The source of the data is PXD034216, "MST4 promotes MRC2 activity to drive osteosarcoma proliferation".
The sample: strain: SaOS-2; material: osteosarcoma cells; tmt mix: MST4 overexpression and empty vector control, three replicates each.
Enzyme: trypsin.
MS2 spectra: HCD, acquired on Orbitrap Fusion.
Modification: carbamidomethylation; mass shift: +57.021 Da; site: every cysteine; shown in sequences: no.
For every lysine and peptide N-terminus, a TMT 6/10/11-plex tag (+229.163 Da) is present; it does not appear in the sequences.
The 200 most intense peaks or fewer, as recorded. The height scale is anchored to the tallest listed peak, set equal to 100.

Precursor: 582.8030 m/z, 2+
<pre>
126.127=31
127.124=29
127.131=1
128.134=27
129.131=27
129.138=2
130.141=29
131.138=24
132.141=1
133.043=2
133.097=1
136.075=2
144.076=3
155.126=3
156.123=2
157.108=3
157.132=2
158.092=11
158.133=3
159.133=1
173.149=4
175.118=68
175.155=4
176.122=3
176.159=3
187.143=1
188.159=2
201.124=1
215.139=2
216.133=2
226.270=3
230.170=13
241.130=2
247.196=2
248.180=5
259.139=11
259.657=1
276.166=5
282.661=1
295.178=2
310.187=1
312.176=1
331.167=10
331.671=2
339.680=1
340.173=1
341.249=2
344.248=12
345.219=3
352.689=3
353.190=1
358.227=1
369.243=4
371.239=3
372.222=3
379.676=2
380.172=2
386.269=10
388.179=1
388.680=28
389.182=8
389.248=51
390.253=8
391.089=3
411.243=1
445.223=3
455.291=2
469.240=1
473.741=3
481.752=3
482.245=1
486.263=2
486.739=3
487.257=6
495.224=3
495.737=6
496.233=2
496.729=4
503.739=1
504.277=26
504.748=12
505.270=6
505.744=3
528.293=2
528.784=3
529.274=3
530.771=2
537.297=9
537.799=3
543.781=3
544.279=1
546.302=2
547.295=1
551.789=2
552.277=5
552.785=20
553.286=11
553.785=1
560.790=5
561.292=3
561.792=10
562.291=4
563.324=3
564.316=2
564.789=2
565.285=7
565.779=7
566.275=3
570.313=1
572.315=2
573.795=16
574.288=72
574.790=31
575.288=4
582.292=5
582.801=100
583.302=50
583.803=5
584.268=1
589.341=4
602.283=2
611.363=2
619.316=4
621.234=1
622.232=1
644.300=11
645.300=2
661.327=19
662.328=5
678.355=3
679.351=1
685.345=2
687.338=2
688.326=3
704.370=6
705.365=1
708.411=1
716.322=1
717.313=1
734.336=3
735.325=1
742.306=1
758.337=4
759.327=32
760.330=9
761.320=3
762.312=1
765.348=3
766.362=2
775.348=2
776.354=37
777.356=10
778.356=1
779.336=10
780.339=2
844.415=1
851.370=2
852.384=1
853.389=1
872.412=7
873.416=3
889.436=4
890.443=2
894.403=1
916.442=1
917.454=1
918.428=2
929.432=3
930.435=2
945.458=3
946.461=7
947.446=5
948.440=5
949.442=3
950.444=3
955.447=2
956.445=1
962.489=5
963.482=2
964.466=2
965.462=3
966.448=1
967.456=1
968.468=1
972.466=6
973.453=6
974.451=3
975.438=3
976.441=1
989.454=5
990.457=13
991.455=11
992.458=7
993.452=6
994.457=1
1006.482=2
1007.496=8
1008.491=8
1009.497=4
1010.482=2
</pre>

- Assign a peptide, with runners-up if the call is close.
  * RCDDLTR: 0.99

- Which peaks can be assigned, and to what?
    175.118 y1
  276.166 y2
  389.248 y3
  504.277 y4
  779.336 y6
  386.269 b1
  546.302 b2
  661.327 b3
  776.354 b4
  388.680 b4^2
  889.436 b5
  445.223 b5^2
  157.108 y1-H2O
  158.092 y1-NH3
  259.139 y2-NH3
  371.239 y3-H2O
  372.222 y3-NH3
  486.263 y4-H2O
  487.257 y4-NH3
  602.283 y5-NH3
  761.320 y6-H2O
  762.312 y6-NH3
  528.293 b2-H2O
  529.274 b2-NH3
  644.300 b3-NH3
  758.337 b4-H2O
  759.327 b4-NH3
  379.676 b4-H2O^2
  380.172 b4-NH3^2
  872.412 b5-NH3
  972.466 b6-H2O
  973.453 b6-NH3
  486.739 b6-H2O^2
  573.795 p-H2O^2
  574.288 p-NH3^2
  582.801 p^2
  187.143 LT-CO internal
  215.139 LT internal
  391.089 CDD internal
  133.043 Imm-C(cam)
  230.170 cleaved tag
  126.127 reporter ion
  127.124 reporter ion
  127.131 reporter ion
  128.134 reporter ion
  129.131 reporter ion
  129.138 reporter ion
  130.141 reporter ion
  131.138 reporter ion
  132.141 reporter ion isotope
  176.122 y1 isotope
  389.182 b4^2 isotope
  390.253 y3 isotope
  574.790 p-NH3^2 isotope
  575.288 p-NH3^2 2nd isotope
  583.302 p^2 isotope
  583.803 p^2 2nd isotope
  645.300 b3-NH3 isotope
  662.328 b3 isotope
  760.330 b4-NH3 isotope
  777.356 b4 isotope
  778.356 b4 2nd isotope
  780.339 y6 isotope
  873.416 b5-NH3 isotope
  890.443 b5 isotope
  974.451 b6-NH3 isotope

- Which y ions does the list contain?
  y1, y2, y3, y4 and y6.

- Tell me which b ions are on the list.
  b1, b2, b3, b4 and b5.